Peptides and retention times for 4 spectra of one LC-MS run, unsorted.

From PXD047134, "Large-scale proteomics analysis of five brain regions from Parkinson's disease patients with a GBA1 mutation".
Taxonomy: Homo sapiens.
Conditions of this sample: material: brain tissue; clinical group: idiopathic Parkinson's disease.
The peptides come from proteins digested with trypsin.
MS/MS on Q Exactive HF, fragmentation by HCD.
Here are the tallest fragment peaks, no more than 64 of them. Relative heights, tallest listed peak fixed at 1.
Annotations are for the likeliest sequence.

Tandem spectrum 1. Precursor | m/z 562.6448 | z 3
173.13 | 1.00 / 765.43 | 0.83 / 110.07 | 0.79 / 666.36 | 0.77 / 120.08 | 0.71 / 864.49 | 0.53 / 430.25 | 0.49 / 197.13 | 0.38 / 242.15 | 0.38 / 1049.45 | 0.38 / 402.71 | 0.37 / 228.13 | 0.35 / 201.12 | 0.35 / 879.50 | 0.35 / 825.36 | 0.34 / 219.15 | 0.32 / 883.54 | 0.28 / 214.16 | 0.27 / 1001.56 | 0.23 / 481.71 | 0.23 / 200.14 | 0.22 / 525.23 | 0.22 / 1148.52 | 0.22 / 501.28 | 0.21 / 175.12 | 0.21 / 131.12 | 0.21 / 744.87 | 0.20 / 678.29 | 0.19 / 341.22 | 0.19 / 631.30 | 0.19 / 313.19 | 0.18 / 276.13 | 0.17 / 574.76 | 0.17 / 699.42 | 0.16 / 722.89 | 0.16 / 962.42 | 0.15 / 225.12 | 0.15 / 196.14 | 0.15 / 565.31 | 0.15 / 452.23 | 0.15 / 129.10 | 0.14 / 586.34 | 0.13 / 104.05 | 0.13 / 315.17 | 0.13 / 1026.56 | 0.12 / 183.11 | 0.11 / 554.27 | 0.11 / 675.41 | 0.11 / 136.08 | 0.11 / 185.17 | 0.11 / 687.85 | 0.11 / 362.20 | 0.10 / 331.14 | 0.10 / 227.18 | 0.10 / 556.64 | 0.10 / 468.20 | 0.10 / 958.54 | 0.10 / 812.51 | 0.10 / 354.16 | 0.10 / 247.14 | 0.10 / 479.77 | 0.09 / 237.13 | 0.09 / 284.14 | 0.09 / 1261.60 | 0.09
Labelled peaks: 175.12 [y1 +R], 452.23 [y3 +YN], 565.31 [y4 +L], 666.36 [y5 +T], 765.43 [y6 +V], 864.49 [y7 +V], 1001.56 [y8 +H], 501.28 [y8++], 722.89 [y12++], 242.15 [b2 +QL], 225.12 [b2-NH3], 554.27 [b5-H2O], 402.71 [b7-H2O++], 214.16 [a2], 556.64 [precursor-H2O+++], 331.14 [LNC internal], 341.22 [LLN internal], 354.16 [CLH internal], 468.20 [NCLH internal], 110.07 [H immonium], 136.08 [Y immonium]
Plausible peptides:
1. QLLNCLHVVTLYNR | very strong
Eluted at 141.4 min

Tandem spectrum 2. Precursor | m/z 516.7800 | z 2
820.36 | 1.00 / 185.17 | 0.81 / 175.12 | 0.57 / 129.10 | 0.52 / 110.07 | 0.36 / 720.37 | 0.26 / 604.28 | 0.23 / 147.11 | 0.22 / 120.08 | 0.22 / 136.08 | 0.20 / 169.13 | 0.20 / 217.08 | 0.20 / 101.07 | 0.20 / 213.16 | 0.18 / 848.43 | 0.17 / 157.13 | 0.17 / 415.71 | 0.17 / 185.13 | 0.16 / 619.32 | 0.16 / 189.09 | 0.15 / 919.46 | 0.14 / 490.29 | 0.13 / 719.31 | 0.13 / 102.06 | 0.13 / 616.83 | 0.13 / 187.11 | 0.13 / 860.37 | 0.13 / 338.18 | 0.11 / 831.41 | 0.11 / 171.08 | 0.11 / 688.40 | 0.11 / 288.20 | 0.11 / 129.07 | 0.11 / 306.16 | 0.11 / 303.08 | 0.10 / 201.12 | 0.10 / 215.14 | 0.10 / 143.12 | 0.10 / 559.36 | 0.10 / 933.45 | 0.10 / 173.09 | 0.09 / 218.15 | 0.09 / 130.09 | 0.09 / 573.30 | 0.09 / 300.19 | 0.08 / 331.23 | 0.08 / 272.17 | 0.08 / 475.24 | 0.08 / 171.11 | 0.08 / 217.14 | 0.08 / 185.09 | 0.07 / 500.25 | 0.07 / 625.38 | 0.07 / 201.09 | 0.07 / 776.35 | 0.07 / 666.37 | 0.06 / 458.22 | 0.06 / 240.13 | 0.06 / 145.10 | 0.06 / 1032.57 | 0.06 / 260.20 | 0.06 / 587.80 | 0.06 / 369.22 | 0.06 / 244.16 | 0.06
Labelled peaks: 175.12 [y1 +R], 306.16 [y2 +M], 490.29 [y4 +AL], 619.32 [y5 +E], 720.37 [y6 +T], 848.43 [y7 +Q], 919.46 [y8 +A], 185.13 [b2 +LA], 831.41 [y7-NH3], 415.71 [y7-H2O++], 157.13 [a2], 101.07 [Q immonium], 102.06 [E immonium]
Plausible peptides:
1. LAQTEALMR | very strong
Eluted at 62.1 min

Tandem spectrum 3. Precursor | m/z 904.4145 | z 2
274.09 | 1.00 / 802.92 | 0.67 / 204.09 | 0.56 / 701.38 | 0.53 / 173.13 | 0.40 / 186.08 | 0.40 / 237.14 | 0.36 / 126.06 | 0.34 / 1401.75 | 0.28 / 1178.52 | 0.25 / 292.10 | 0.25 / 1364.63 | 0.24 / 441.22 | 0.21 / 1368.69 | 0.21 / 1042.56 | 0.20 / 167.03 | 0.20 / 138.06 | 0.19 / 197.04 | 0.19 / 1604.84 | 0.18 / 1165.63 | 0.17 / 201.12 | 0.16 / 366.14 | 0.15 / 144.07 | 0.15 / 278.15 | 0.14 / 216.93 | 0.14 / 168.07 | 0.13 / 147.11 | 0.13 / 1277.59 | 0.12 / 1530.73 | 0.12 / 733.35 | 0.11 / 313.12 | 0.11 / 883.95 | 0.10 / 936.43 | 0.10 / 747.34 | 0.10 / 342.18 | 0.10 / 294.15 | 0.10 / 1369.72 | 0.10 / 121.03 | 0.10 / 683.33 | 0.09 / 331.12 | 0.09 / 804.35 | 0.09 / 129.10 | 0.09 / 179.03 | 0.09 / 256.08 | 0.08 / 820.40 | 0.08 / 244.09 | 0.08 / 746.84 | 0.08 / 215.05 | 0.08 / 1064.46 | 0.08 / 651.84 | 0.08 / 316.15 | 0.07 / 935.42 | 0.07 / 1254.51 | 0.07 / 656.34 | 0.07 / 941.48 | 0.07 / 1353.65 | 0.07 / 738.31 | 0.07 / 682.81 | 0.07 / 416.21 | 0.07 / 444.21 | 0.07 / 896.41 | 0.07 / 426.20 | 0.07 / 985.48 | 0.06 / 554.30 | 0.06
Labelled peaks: 147.11 [y1 +K], 278.15 [y2 +M], 441.22 [y3 +Y], 554.30 [y4 +I], 683.33 [y5 +E], 820.40 [y6 +H], 935.42 [y7 +N[Deamidated]], 1064.46 [y8 +E], 1178.52 [y9 +N], 1277.59 [y10 +V], 1364.63 [y11 +S], 682.81 [y11++], 746.84 [y13++ +GA], 804.35 [y14++ +D], 201.12 [b2 +SL], 316.15 [b3 +D], 444.21 [b5 +GA], 1254.51 [b12], 129.10 [y1-H2O], 426.20 [b5-H2O], 173.13 [a2], 416.21 [a5], 244.09 [DGA internal], 331.12 [DGAS internal], 747.34 [y13++ isotope]
Plausible peptides:
1. SLDGASVNEN[Deamidated]HEIYMK | very strong
Eluted at 75.1 min

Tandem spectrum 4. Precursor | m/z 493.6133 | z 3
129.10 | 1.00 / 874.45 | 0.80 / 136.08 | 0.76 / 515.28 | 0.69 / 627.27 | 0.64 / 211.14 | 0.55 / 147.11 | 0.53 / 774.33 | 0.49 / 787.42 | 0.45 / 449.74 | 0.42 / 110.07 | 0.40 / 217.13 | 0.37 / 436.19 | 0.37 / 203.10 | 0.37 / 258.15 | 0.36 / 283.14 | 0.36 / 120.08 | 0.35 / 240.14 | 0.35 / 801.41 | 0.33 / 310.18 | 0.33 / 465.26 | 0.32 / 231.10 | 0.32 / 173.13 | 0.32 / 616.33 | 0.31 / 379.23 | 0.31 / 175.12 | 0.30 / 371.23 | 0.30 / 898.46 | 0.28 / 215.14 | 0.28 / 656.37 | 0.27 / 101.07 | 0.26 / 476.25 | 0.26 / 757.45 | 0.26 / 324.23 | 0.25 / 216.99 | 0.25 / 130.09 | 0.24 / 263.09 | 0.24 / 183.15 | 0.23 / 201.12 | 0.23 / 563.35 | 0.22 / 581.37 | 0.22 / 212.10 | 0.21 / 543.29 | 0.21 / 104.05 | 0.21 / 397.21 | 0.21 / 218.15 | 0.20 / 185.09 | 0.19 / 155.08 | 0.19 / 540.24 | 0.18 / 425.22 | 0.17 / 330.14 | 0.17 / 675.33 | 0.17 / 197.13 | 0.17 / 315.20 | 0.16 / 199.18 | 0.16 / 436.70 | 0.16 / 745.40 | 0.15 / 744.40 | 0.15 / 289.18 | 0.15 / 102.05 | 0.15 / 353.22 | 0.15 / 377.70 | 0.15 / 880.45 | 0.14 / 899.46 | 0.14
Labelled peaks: 147.11 [y1 +K], 218.15 [y2 +A], 289.18 [y3 +A], 515.28 [y5 +PE], 616.33 [y6 +T], 801.41 [y8 +GQ], 898.46 [y9 +P], 449.74 [y9++], 258.15 [b2 +EK], 581.37 [b5 +PLL], 129.10 [y1-H2O], 130.09 [y1-NH3], 201.12 [y2-NH3], 880.45 [y9-H2O], 240.14 [b2-H2O], 563.35 [b5-H2O], 102.05 [a1], 283.14 [PGQ internal], 324.23 [PLL internal], 101.07 [Q immonium]
Plausible peptides:
1. EKPLLPGQTPEAAK | strong
Eluted at 57.3 min